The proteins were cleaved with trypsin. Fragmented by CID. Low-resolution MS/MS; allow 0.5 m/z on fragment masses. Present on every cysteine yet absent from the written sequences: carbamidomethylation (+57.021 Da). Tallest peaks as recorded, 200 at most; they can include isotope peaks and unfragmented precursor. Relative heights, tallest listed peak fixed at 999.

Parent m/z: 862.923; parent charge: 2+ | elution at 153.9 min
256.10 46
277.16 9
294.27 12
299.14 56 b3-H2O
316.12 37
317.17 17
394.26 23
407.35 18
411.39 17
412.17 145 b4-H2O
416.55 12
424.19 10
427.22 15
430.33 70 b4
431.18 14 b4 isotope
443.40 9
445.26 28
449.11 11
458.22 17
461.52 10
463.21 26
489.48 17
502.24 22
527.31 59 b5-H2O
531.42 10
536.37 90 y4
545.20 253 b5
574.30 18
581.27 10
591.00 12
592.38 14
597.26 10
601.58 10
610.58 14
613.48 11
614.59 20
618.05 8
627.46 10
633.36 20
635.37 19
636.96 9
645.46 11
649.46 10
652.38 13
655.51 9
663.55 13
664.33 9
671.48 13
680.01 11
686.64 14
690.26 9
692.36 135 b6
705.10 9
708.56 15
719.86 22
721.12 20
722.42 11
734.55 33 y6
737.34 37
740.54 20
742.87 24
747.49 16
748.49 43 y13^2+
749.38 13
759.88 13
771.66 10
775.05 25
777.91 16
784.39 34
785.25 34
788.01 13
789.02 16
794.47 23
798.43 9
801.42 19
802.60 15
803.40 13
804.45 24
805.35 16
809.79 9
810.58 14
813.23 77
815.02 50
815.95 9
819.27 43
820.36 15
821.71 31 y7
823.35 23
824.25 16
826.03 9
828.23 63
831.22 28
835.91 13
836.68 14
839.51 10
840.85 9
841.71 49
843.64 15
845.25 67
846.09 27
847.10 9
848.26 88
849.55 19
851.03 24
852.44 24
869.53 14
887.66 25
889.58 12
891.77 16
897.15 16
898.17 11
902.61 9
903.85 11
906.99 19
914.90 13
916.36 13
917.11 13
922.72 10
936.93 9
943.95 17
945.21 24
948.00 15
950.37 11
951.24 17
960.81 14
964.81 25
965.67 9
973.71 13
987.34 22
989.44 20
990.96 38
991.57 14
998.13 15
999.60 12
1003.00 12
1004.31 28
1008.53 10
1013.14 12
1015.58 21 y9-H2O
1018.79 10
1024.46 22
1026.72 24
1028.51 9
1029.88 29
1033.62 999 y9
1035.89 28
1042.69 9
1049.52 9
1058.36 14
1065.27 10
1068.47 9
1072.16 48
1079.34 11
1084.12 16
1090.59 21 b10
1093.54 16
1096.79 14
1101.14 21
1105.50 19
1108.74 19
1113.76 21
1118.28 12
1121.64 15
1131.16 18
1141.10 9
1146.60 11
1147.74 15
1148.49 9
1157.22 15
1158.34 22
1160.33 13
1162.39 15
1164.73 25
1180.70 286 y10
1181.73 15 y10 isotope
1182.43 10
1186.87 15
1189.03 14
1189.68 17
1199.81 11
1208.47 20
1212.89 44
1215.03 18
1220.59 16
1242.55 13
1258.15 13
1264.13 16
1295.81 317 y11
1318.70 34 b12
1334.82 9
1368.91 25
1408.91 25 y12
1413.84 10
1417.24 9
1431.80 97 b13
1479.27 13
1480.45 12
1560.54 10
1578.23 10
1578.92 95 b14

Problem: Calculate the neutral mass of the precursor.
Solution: 1723.831 Da, obtained as 2 × (m/z − 1.00728).

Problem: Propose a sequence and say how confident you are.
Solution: (carb)-GESLDFPDSVVELFK
Posterior probability: 85%
Lower-ranked matches: something else, 15%

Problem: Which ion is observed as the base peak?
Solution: m/z 1033.62 corresponds to y9, i.e. the last 9 residues (PDSVVELFK), charge 1+.

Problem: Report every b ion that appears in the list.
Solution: b4, b5, b6, b10, b12, b13 and b14.